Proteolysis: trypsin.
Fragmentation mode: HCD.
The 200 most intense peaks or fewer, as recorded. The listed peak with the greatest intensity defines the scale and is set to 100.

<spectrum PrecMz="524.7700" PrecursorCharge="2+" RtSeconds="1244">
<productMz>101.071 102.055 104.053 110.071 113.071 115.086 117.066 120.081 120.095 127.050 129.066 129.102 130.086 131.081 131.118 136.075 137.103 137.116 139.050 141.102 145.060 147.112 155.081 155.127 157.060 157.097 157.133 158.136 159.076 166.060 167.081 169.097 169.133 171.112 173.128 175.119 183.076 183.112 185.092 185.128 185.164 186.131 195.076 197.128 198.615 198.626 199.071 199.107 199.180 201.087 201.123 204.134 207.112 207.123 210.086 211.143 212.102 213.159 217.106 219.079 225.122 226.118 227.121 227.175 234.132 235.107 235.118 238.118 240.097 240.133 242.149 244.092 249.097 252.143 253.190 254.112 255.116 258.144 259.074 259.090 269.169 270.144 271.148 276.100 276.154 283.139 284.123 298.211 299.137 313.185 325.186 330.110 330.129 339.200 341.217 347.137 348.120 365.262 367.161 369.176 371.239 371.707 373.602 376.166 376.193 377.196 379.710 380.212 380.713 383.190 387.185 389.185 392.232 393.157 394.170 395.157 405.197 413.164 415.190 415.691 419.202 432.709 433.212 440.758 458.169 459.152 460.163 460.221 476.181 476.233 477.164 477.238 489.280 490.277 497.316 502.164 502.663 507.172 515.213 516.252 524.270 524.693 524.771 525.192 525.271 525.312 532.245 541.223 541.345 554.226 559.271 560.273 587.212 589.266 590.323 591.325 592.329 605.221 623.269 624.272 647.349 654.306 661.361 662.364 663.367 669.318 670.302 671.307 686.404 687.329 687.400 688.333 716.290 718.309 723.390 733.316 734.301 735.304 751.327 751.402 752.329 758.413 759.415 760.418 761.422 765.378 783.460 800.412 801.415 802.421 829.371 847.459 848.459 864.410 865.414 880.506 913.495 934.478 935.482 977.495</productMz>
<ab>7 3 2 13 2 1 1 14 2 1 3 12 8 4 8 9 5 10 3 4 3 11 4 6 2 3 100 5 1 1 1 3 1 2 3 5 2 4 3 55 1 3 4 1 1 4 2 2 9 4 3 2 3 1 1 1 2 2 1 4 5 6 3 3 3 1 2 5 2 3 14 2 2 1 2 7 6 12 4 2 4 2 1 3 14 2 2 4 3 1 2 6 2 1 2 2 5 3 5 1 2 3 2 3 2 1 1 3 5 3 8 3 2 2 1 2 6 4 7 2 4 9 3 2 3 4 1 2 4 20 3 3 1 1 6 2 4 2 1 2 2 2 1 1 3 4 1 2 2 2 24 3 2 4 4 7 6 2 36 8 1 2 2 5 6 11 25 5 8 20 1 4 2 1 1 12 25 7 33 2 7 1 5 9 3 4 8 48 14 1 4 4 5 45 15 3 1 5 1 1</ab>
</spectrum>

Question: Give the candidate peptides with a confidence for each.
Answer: ALLQM[Oxidation]AEEK - high, 99%

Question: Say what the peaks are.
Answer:
- imm(Q), 101.071
- imm(E), 102.055
- imm(M), 104.053
- y1-H2O, 129.102
- y1-NH3, 130.086
- y1, 147.112
- a2, 157.133
- a2 isotope, 158.136
- internal AE-H2O, 183.076
- b2, 185.128
- b2 isotope, 186.131
- internal LL-CO, 199.180
- internal AE, 201.087
- internal M[Oxidation]A, 219.079
- internal LL, 227.175
- internal LQ, 242.149
- y2-H2O, 258.144
- internal EE, 259.090
- internal QM[Oxidation], 276.100
- y2, 276.154
- b3, 298.211
- internal M[Oxidation]AE-H2O, 330.110
- internal AEE, 330.129
- internal QM[Oxidation]A, 347.137
- internal M[Oxidation]AE, 348.120
- y6-H2O++, 367.161
- y6++, 376.166
- y3-H2O, 387.185
- internal LQM[Oxidation], 389.185
- y3, 405.197
- y7++, 432.709
- y7++ isotope, 433.212
- internal LQM[Oxidation]A, 460.221
- internal QM[Oxidation]AE, 476.181
- y4, 476.233
- internal M[Oxidation]AEE, 477.164
- y4 isotope, 477.238
- prec-NH3++, 516.252
- prec++, 524.771
- y5-CH4SO, 559.271
- y5-CH4SO isotope, 560.273
- y5, 623.269
- y5 isotope, 624.272
- y6-CH4SO, 687.329
- y6-CH4SO isotope, 688.333
- y6-H2O, 733.316
- y6-NH3, 734.301
- y6-NH3 isotope, 735.304
- y6, 751.327
- y6 isotope, 752.329
- y7-CH4SO, 800.412
- y7-CH4SO isotope, 801.415
- y7-CH4SO 2nd isotope, 802.421
- y7, 864.410
- y7 isotope, 865.414
- y8-CH4SO, 913.495
- y8, 977.495

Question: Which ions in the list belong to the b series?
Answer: b2 and b3.